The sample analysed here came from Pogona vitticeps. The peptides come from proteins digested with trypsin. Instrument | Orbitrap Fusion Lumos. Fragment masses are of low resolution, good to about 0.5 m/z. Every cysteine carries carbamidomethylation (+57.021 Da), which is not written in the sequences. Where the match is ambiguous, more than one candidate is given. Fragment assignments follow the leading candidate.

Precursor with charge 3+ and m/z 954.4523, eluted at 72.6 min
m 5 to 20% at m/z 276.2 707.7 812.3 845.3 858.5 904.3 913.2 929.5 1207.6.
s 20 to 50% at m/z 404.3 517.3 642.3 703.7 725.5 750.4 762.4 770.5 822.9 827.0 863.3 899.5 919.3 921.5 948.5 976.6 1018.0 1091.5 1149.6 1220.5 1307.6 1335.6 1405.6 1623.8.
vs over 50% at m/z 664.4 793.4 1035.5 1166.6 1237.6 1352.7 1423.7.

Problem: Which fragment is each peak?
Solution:
y8 1035.5
y11 1352.7
y12 1423.7
y9 1166.6
y10 1237.6
y6 793.4
y5 664.4
y7 921.5
b9 863.3
b11 1091.5
y4 517.3
b12-H2O or b23-H2O²⁺ 1220.5
b13-H2O 1307.6
y14 1623.8
y3 404.3
b10 976.6
y12-H2O 1405.6
b8 750.4
y9-NH3 1149.6
y2 276.2
y14²⁺ 812.3

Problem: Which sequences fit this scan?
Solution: SAYQGAGDLLDFSLADAMNQEFLQTR, probability 99%

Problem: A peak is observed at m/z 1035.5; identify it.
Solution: m/z 1035.5 is y8: the last 8 residues (NQEFLQTR), charge 1+.